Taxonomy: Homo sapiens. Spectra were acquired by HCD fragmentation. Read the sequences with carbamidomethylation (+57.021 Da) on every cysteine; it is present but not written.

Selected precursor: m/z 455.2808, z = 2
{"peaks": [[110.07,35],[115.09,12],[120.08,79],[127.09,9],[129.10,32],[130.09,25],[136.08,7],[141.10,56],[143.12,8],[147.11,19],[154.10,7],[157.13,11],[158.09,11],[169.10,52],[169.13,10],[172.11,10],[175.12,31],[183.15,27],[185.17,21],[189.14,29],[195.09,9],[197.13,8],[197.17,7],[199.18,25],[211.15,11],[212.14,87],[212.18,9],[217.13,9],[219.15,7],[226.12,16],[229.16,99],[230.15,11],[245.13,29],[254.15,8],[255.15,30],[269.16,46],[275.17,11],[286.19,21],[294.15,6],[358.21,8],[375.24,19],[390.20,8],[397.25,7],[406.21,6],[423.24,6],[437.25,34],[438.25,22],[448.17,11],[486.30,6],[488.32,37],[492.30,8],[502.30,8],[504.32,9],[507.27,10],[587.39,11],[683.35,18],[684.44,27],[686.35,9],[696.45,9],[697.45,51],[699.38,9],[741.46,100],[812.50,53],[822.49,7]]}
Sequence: PAGPVLSIR
ID confidence: firm, 99%
Mods: none
Elemental formula: C41H72N12O11
Calculated mass: 908.5444 Da
Error: +3.0 ppm
Explained intensity: 30%
Cleavages seen: 7 of 8
Protein match: Polyadenylate-binding protein 4 (PABPC4, Q13310)
Residues: 33-41
Organism: Homo sapiens
Precursor neutral mass: 908.547 Da
Order taken from the database: S7-I8
Labelled peaks: a2 = 141.10, y1-NH3 = 158.09, b2 = 169.10, y1 = 175.12, b3 = 226.12, internal GPV = 254.15, y3-NH3 = 358.21, y3 = 375.24, internal PVLS = 397.25, y4 = 488.32, y5 = 587.39, y6 = 684.44, y7 = 741.46, y8 = 812.50